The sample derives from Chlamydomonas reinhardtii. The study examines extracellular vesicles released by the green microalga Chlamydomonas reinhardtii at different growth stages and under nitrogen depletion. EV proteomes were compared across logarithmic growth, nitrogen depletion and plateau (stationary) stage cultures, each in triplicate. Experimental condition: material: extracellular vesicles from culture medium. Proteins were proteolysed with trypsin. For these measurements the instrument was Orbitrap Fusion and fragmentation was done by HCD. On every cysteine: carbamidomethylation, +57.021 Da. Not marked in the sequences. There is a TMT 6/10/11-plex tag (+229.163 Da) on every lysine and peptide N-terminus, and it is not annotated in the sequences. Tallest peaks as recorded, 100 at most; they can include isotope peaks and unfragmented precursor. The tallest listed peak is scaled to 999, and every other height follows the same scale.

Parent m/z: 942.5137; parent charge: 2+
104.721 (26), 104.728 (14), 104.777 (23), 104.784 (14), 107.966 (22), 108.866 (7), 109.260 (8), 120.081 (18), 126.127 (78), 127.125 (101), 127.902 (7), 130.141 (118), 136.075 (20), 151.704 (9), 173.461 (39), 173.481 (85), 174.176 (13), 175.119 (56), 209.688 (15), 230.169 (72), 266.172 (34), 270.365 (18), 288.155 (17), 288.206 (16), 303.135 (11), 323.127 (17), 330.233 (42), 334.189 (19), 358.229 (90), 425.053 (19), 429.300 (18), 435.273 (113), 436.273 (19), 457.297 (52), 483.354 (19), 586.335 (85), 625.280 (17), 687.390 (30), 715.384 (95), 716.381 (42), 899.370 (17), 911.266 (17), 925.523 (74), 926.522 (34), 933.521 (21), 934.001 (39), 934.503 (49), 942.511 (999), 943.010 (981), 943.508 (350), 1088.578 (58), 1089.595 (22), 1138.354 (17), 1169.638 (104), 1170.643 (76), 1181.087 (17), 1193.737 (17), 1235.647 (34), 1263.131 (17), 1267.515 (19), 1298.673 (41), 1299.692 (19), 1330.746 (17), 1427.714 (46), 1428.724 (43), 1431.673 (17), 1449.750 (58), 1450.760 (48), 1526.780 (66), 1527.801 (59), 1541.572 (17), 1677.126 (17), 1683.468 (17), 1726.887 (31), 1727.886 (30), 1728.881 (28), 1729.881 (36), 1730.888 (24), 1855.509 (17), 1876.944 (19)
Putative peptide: QVEEPIYFVDFLR
Est. probability: 99%
Molecular formula: C87[13C]4H135N18[15N]O24; Mass error: +5.1 ppm; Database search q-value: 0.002; Order taken from the database: P5-I6, V9-D10
Explained peaks:
120.081: imm F
126.127: tag reporter
127.125: tag reporter
130.141: tag reporter
136.075: imm Y
175.119: y1
230.169: whole tag
288.206: y2
330.233: a1
358.229: b1
429.300: a2
435.273: y3
436.273: y3 M+1
457.297: b2
586.335: b3
687.390: a4
715.384: b4
716.381: b4 M+1
925.523: b6
926.522: b6 M+1
933.521: precursor-H2O++
934.001: precursor-NH3++
934.503: precursor-NH3++ M+1
942.511: precursor++
943.010: precursor++ M+1
943.508: precursor++ M+2
1088.578: b7
1169.638: y9
1170.643: y9 M+1
1235.647: b8
1298.673: y10
1427.714: y11
1428.724: y11 M+1
1449.750: b10
1450.760: b10 M+1
1526.780: y12